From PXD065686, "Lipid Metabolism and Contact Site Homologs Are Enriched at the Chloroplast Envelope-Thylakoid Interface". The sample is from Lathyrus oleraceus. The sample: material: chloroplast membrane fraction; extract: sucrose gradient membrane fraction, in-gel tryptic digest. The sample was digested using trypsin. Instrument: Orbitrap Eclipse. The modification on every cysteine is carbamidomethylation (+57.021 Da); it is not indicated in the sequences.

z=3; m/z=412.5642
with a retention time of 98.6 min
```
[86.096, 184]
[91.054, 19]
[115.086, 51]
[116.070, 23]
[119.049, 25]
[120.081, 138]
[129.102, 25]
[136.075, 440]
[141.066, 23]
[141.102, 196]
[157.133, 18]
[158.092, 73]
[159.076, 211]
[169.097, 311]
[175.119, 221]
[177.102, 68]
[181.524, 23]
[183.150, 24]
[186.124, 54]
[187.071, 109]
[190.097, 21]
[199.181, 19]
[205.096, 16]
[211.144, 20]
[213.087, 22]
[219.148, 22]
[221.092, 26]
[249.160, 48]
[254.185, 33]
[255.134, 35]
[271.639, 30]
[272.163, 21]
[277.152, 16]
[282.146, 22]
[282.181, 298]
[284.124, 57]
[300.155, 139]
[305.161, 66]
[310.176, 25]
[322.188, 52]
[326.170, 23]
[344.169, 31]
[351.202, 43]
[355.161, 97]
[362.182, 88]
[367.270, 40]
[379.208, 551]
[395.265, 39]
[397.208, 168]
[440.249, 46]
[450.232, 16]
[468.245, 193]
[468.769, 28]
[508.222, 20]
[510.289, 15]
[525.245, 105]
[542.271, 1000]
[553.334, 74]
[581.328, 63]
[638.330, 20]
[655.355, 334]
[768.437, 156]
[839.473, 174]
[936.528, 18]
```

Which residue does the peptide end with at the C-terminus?
R (arginine).

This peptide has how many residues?
The peptide has 11 residues.

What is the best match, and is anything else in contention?
DALPALLYGFR (99%)

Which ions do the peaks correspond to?
ion	m/z
immonium L/I	86.096
immonium F	120.081
immonium Y	136.075
internal PA-CO	141.102
y1-NH3	158.092
a2	159.076
internal PA	169.097
y1	175.119
internal GF-CO	177.102
internal LP-CO	183.150
b2	187.071
internal GF	205.096
internal LP	211.144
internal YG	221.092
internal LY-CO	249.160
y4(2+)	271.639
a3	272.163
internal LY	277.152
b3-H2O	282.146
internal ALP	282.181
b3	300.155
y2-NH3	305.161
y2	322.188
y3-NH3	362.182
y3	379.208
internal LPAL	395.265
b4	397.208
a5	440.249
b5-H2O	450.232
b5	468.245
y8(2+)	468.769
y4-NH3	525.245
y4	542.271
a6	553.334
b6	581.328
y5-NH3	638.330
y5	655.355
y6	768.437
y7	839.473
y8	936.528

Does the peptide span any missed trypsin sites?
None present.

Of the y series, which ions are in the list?
y1, y2, y3, y4, y5, y6, y7 and y8.